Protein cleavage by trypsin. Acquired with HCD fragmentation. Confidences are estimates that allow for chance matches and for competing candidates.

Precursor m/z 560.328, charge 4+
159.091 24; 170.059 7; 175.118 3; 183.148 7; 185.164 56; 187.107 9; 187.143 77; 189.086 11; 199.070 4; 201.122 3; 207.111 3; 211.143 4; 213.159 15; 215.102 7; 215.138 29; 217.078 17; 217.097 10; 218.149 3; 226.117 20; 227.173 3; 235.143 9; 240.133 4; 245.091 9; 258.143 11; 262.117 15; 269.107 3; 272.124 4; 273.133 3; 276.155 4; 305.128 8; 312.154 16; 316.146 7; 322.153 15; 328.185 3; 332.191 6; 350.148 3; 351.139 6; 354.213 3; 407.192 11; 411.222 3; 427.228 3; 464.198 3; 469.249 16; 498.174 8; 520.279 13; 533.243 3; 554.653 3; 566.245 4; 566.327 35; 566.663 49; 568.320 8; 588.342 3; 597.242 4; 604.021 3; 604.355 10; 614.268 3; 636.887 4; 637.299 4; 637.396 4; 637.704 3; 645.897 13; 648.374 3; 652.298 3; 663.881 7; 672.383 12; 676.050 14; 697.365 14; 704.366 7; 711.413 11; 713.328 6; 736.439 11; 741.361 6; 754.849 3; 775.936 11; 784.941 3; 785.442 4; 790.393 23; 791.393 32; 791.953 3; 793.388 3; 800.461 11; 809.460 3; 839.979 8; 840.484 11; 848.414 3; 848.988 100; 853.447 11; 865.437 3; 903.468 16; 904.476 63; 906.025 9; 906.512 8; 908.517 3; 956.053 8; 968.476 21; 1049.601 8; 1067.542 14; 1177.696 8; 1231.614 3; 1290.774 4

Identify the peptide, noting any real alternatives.
LVDTLPQKPRESIIKLMEK
Probability: 99%

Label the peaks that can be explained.
mz,ion
185.164,a2
213.159,b2
258.143,y2-18
276.155,y2
316.146,internal VDT
328.185,b3
354.213,internal PQK
407.192,y3
411.222,b4-18
520.279,y4
566.327,y14(3+)
566.663,y14(3+) iso1
604.021,y15(3+)
637.704,y16(3+)
648.374,y5
663.881,y11-17(2+)
672.383,y11(2+)
676.050,y17(3+)
736.439,y12(2+)
791.953,y13-17(2+)
800.461,y13(2+)
839.979,y14-18(2+)
840.484,y14-17(2+)
848.988,y14(2+)
956.053,y16(2+)

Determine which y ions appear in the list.
y2, y3, y4, y5, y11, y12, y13, y14, y15, y16 and y17.

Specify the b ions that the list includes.
b2 and b3.